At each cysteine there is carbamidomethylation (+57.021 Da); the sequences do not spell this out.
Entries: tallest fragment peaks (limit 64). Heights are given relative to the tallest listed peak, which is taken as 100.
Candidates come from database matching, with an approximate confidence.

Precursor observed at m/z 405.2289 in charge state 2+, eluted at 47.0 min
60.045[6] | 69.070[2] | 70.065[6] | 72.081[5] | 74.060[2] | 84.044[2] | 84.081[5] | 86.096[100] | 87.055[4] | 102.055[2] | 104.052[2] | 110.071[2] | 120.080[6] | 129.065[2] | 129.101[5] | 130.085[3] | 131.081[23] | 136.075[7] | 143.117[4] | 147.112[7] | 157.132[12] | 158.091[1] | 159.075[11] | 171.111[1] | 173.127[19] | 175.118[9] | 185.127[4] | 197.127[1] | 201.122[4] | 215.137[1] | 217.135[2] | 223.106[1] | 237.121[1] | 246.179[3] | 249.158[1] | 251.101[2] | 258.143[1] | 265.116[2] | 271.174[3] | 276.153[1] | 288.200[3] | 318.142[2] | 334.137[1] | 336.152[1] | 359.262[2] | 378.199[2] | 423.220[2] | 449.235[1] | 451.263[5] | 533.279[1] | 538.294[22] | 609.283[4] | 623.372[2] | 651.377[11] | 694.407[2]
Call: SAISYLR
Reliability: 0.99
Modifications: none
Formula: C36H60N10O11
Calculated mass: 808.4443 Da
Precursor mass error: -1.3 ppm
Bond coverage: 5 of 6
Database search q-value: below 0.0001
Protein: Chitotriosidase-1 (LOC115583589, A0A671V7Y3)
Protein positions: 121-127
Precursor neutral mass: 808.443 Da
Stretches of unproven order: S1-A2
Fragment matches:
- 86.096: immonium L/I
- 131.081: a2
- 538.294: y4
- 173.127: internal IS-CO
- 651.377: y5
- 159.075: b2
- 175.118: y1
- 136.075: immonium Y
- 60.045: a1
- 451.263: y3
- 201.122: internal IS
- 271.174: y2-NH3
- 288.200: y2
- 251.101: internal SY
- 158.091: y1-NH3
- 223.106: internal SY-CO
Further peaks fit a co-eluting peptide: LATYLVK/2 at m/z 404.25, with y1 147.112, b2 185.127, y2 246.179, y3 359.262, b4 449.235, y5 623.372, y6 694.407

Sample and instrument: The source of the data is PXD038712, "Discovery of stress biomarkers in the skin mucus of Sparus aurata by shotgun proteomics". The biological source of the sample is Sparus aurata. Recorded for this sample: material: skin mucus; treatment: repeated net-handling. Digestion protease: trypsin. Instrument = Q Exactive.